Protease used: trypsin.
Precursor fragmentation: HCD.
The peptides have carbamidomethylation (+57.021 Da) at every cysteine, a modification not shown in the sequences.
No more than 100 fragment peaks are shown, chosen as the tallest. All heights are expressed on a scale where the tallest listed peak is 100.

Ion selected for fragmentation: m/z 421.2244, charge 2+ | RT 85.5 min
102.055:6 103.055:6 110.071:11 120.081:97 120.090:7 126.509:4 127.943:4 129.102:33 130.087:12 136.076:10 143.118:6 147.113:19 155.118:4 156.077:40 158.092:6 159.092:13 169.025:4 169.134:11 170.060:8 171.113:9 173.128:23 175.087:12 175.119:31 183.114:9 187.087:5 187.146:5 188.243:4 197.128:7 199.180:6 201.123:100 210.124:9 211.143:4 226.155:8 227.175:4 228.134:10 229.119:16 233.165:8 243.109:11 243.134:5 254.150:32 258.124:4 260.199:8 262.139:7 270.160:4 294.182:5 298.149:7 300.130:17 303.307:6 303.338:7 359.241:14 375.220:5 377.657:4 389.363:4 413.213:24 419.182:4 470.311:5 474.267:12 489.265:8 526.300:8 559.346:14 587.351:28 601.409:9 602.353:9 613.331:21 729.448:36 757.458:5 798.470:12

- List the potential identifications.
  DLSLLGSH [99%]

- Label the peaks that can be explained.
  - y1+ +H, 156.077
- y2+ +S, 243.109
- y3+ +G, 300.130
- y4+ +L, 413.213
- y5+ +L, 526.300
- y6+ +S, 613.331
- b2+ +DL, 229.119
- a2+, 201.123
- imm H, 110.071

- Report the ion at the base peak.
  The ion a2+ gives the peak at m/z 201.123; it corresponds to the first 2 residues (DL), charge 1+, minus CO.